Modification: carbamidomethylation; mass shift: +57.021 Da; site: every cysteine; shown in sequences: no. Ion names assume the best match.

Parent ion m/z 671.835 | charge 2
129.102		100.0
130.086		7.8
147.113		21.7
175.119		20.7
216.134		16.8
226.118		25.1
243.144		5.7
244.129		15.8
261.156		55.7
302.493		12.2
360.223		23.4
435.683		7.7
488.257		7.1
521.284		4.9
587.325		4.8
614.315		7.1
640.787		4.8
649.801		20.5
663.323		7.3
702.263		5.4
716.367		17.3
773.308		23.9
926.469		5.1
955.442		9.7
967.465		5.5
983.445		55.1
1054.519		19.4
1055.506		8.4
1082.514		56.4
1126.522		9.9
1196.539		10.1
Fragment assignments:
ion	m/z
y1-H2O	129.102
b10	1082.514
y2	261.156
b9	983.445
b7	773.308
y3	360.223
y1	147.113
a10	1054.519
y2-NH3	244.129
b11	1196.539
a9	955.442
y1-NH3	130.086
b8++	435.683
prec-NH3++	663.323
y11++	614.315
y2-H2O	243.144
b6	702.263
y9++	521.284
Peptide candidates:
* DGQ(deam)ERDAPIVNK 0.95
Mods: deamidation on Q3
Chemical formula: C55H91N17O22
Theoretical neutral mass: 1341.6525 Da
Cleavages seen: 8 of 11
Order taken from the database: G2-Q3, E4-D6

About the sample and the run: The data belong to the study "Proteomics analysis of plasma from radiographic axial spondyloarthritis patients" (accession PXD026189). Species: Homo sapiens. Sample details: material: depleted plasma; time: baseline; treatment: none (pre-treatment); clinical group: axial spondyloarthritis, responder. Proteolysis: trypsin. Spectra from Q Exactive HF.